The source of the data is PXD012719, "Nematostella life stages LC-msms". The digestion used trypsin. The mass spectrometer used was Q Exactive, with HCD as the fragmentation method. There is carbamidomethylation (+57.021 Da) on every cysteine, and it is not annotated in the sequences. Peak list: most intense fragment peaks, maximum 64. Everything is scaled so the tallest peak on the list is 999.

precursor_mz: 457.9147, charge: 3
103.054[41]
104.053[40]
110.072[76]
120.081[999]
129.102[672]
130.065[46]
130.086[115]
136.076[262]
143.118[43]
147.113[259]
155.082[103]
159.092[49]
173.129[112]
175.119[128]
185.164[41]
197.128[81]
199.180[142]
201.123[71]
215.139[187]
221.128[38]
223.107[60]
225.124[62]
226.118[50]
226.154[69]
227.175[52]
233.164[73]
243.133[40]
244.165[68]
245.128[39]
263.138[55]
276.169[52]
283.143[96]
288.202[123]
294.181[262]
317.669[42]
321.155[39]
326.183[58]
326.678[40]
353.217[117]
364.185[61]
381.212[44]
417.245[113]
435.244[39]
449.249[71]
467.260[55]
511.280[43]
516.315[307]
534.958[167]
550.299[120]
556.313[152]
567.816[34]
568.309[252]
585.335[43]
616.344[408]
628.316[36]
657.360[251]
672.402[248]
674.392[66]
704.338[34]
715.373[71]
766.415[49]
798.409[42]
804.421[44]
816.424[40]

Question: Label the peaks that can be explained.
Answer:
mz,ion
147.113,y1
294.181,y2
556.313,y4
657.360,y5
804.421,y6
226.154,b2
467.260,b5
568.309,b6
715.373,b7
816.424,b8
129.102,y1-18
130.086,y1-17
276.169,y2-18
449.249,b5-18
550.299,b6-18
798.409,b8-18
364.185,int TVY
120.081,F immonium
136.076,Y immonium

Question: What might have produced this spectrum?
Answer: KPGPSTFTVYFK (high)

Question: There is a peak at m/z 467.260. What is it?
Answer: m/z 467.260 is due to b5, that is, the first 5 residues (KPGPS), charge 1+.

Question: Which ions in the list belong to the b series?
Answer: b2, b5, b6, b7 and b8.